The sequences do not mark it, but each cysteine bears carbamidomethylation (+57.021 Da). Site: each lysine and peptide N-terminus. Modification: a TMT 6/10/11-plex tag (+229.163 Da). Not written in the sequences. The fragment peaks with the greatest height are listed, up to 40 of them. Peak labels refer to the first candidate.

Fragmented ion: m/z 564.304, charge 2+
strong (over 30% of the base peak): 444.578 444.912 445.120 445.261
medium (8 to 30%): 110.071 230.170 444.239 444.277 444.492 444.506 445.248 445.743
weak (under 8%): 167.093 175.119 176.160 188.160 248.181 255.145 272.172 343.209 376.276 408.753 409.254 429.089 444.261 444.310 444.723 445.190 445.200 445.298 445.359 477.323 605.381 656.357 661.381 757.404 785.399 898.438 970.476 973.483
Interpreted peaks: 175.119 y(1)+ | 230.170 cleaved tag | 255.145 y(2)-NH3+ | 272.172 y(2)+ | 343.209 y(3)+ | 656.357 b(5)+ | 757.404 a(6)+ | 785.399 b(6)+
Possible peptides:
  PSQGGEAPR - 0.80
  anything else - 0.20
Measured neutral mass: 1126.593 Da

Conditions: Origin (species): Homo sapiens. Cell-free seminal plasma; reduction with TCEP, alkylation with IAA, acetone precipitation, trypsin digestion; TMT 10-plex labelling, C18 clean-up; nano-LC C18 320 min gradient on LTQ-Orbitrap Velos, positive mode, top-50 HCD MS2. Recorded for this sample: material: seminal plasma. Digestion protease: trypsin. Instrument used: LTQ Orbitrap Velos. Fragmentation used: HCD.